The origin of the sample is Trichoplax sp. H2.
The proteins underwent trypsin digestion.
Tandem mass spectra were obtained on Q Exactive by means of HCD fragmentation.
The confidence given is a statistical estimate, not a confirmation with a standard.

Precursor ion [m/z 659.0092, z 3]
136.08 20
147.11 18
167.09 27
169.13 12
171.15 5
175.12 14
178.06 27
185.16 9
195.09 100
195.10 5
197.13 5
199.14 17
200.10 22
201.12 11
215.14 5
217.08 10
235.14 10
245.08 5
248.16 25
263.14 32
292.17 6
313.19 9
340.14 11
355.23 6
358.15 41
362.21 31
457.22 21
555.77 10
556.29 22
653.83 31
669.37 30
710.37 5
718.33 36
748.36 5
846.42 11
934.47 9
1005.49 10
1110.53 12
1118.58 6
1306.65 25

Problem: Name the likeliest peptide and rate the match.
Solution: GHYVVIPVTYKPDEETK, 99%

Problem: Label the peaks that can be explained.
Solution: 136.08 imm. Y; 147.11 y1; 167.09 a2; 169.13 internal PV-CO; 171.15 internal VV-CO; 195.09 b2; 197.13 internal PV; 199.14 internal VV; 201.12 internal VT; 217.08 internal DE-CO; 235.14 internal YV-CO; 245.08 internal DE; 248.16 y2; 263.14 internal YV; 292.17 internal YK; 340.14 b3-H2O; 358.15 b3; 362.21 internal YVV; 457.22 b4; 555.77 y9^2+; 556.29 b5; 653.83 y11^2+; 669.37 b6; 710.37 y12^2+; 718.33 y6; 846.42 y7; 1110.53 y9; 1306.65 y11

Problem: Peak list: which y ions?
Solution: y1, y2, y6, y7, y9, y11 and y12.

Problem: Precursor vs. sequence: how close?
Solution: Referenced to the computed m/z of 659.0106, the error is -2.1 ppm.

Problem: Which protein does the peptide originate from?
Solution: Calpain catalytic domain-containing protein (TRIADDRAFT_21543, B3RNL8, Trichoplax adhaerens), residues 453 to 469.